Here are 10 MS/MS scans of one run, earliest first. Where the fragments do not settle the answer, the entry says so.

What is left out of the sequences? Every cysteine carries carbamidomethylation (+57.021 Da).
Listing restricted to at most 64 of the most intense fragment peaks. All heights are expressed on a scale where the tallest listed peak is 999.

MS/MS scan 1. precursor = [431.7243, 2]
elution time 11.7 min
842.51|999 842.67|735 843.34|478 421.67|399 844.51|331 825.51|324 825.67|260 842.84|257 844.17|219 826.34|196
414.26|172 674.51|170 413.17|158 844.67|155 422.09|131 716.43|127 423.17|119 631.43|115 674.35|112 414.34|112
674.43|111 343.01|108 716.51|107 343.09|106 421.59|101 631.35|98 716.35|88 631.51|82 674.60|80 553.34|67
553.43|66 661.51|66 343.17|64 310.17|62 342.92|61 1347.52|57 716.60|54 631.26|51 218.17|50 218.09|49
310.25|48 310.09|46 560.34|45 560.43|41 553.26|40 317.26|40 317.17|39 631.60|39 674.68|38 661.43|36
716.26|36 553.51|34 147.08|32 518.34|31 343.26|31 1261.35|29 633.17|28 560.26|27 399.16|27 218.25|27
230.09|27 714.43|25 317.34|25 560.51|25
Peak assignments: y1 = 147.08 | y2 = 310.17 | y4 = 560.34 | y5 = 674.51 | b5 = 553.34 | b6 = 716.43
Putative peptide: TSNHIYK
Probability: 80%
Other candidates: none

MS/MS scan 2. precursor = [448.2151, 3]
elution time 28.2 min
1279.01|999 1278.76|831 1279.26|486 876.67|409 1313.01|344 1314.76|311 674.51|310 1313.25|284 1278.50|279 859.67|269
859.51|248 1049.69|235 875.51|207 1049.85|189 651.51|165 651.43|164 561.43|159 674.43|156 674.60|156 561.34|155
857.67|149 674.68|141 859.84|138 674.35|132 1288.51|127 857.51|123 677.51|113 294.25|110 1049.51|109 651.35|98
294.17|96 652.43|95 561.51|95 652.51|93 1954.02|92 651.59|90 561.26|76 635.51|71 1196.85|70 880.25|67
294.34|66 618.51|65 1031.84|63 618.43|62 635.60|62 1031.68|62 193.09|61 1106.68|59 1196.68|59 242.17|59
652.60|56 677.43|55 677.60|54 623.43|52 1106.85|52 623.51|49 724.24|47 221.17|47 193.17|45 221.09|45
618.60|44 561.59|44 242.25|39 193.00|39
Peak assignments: nothing assigned
Putative peptide: no peptide assigned

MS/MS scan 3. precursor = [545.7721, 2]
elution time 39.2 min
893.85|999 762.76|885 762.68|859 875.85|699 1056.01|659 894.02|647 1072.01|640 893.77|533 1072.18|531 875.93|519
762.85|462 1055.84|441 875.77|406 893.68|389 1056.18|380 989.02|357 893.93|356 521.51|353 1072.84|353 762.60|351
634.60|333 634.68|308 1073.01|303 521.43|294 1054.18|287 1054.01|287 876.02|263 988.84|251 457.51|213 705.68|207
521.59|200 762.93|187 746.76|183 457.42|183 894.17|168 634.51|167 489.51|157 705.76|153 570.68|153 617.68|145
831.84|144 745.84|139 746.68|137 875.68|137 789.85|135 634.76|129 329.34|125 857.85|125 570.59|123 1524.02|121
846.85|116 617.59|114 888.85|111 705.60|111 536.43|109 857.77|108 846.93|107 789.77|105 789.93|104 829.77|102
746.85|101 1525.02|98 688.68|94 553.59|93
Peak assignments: y5 = 521.51 | y6 = 634.60 | y7 = 705.68 | y8 = 762.76 | y9 = 875.85 | b4 = 329.34 | b6 = 457.51 | b7 = 570.68 | b10 = 857.77 | y6-17 = 617.59 | y7-17 = 688.68
Putative peptide: GSALGALN[Deamidated]GDSK
Probability: 60%
Other candidates: none

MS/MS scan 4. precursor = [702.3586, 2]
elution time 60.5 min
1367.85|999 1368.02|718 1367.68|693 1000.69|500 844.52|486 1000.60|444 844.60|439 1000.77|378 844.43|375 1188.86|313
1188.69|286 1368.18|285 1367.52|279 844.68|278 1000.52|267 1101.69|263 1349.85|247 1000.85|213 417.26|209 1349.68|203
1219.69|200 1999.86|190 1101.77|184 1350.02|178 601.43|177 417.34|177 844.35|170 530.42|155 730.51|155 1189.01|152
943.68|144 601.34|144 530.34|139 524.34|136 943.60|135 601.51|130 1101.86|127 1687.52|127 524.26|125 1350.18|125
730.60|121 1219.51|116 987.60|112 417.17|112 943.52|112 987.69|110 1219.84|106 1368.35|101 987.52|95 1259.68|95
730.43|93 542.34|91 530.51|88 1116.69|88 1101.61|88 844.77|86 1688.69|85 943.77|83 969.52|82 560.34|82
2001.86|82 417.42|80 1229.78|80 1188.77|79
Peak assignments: y3 = 417.26 | y4 = 530.42 | y5 = 601.43 | y6 = 730.51 | y7 = 844.52 | y8 = 943.68 | y9 = 1000.69 | y10 = 1101.69 | y11 = 1188.86 | y12 = 1259.68 | b7 = 560.34 | b11 = 987.60 | b12 = 1116.69 | b13 = 1229.78 | b7-18 = 542.34 | b11-18 = 969.52
Putative peptide: SGASTGVNEALELR
Probability: 90%
Other candidates: none

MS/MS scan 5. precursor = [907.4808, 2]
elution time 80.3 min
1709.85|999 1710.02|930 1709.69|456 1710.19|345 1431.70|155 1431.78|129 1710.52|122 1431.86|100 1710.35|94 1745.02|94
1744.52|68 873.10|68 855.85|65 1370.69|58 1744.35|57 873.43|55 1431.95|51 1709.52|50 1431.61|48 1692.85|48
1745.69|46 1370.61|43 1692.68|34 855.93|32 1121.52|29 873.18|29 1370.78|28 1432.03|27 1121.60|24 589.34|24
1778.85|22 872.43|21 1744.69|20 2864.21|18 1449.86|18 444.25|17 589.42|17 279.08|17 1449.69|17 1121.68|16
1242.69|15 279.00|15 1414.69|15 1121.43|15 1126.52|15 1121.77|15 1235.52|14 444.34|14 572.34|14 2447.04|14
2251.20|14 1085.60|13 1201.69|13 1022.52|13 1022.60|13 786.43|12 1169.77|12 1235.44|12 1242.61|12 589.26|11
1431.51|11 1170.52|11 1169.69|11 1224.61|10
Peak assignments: nothing assigned
Putative peptide: no peptide assigned

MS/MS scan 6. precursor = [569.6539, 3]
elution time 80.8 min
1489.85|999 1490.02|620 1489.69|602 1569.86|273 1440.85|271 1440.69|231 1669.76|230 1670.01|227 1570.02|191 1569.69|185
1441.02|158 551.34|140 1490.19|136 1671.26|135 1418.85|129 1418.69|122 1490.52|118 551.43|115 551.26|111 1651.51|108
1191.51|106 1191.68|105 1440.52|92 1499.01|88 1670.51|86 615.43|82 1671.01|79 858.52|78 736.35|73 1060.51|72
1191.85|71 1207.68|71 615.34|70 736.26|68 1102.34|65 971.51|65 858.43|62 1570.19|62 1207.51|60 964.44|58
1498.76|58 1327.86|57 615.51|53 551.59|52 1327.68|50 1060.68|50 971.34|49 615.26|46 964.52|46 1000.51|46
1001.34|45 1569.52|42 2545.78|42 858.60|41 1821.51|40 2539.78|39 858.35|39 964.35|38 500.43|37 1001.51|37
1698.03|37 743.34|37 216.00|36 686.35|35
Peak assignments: y4 = 500.43 | y5 = 615.43 | y6 = 743.34 | y7 = 858.52 | y8 = 971.51 | y9^2+ = 551.26 | y11 = 1327.86 | y12 = 1440.85 | y13 = 1569.86 | b6 = 736.35 | b8 = 964.44 | b10 = 1207.68
Putative peptide: HEILNELDKN[Deamidated]LVIR
Probability: 80%
Other candidates: none

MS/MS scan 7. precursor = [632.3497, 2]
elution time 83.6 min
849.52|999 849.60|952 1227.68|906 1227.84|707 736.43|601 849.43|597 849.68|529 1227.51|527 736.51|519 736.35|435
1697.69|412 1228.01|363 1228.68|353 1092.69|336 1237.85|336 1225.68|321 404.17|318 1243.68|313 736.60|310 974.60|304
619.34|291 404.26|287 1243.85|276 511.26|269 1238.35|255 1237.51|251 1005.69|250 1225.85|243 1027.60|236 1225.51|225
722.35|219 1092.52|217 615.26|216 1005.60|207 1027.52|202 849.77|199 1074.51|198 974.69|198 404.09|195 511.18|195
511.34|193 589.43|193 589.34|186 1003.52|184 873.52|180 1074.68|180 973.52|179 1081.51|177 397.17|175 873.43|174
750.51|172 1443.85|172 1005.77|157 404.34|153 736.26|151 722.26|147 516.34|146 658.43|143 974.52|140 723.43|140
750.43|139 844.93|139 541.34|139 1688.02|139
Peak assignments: y5 = 589.43 | y6 = 736.43 | y7 = 849.52 | y9 = 1005.69 | y10 = 1092.69 | y10-18 = 1074.68 | b5-18 = 397.17 | b6-17 = 511.26 | b7-17 = 658.43 | b9-18 = 873.52
Putative peptide: GNSGVIFSQ[Deamidated]IIK
Probability: 65%
Other candidates: none

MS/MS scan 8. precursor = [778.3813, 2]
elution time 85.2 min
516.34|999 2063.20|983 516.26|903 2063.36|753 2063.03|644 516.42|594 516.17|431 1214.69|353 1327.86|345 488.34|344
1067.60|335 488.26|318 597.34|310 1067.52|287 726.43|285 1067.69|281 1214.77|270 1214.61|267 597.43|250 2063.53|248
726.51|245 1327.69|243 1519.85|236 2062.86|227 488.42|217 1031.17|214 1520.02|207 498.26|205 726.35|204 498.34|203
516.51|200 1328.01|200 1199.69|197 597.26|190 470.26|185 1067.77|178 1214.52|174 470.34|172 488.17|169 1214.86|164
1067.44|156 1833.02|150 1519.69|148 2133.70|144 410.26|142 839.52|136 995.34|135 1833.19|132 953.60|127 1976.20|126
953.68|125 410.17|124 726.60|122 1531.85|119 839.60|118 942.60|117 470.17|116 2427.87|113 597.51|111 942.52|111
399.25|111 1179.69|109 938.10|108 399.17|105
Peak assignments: y5 = 597.34 | y6 = 726.43 | y7 = 839.52 | y8 = 953.60 | y9 = 1067.60 | y10 = 1214.69 | y11 = 1327.86 | b10 = 1179.69 | b8-17 = 942.60
Putative peptide: IDIFNNLEGYETK
Probability: 90%
Other candidates: none

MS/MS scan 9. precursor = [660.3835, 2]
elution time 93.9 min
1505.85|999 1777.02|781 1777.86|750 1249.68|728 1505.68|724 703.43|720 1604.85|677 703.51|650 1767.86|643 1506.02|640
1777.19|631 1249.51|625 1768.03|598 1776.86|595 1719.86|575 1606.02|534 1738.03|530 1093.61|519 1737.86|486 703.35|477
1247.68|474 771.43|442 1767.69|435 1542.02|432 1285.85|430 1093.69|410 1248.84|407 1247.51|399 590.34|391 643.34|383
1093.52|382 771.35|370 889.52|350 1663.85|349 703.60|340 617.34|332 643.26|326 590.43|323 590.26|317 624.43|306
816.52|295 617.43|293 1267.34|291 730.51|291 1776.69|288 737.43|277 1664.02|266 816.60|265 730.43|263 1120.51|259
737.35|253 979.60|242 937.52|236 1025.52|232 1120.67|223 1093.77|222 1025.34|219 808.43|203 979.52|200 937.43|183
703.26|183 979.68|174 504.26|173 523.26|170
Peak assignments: y5 = 590.34 | y6 = 703.43 | y7 = 816.52 | y8 = 979.60 | y9 = 1093.61 | b4 = 504.26 | b5 = 617.34 | b6 = 730.51
Putative peptide: LLNYLLDTLNK
Probability: 80%
Other candidates: none

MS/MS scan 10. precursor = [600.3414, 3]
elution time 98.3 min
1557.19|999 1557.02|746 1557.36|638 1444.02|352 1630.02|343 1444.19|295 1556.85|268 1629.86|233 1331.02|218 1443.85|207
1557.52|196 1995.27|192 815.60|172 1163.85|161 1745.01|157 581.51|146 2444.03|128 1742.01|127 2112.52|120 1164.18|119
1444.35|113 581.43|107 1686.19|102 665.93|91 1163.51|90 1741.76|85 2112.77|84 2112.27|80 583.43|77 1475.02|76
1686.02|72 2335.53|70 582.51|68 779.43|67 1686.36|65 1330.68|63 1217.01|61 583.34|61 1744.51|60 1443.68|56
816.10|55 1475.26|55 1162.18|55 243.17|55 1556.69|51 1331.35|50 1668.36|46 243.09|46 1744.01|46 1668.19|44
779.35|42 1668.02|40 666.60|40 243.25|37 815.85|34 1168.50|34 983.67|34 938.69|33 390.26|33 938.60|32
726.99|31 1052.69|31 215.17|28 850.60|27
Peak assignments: nothing assigned
Putative peptide: unknown

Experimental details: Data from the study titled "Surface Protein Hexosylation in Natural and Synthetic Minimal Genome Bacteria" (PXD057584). The study covers Mycoplasmoides genitalium G37 and Mycoplasma mycoides subsp. capri str. GM12. Stationary-phase cells grown in SP4 with maltose, PBS-washed, osmotically lysed, membranes pelleted at 36,000 x g; Rapigest, reduction/alkylation, trypsin/Lys-C digest, C18 cleanup; nanoLC C18 on Orbitrap Velos Pro, top-18 CID DDA. Proteolysis: trypsin. The experiment used LTQ Orbitrap Velos Pro as its mass spectrometer. Low-resolution MS/MS; allow 0.5 m/z on fragment masses.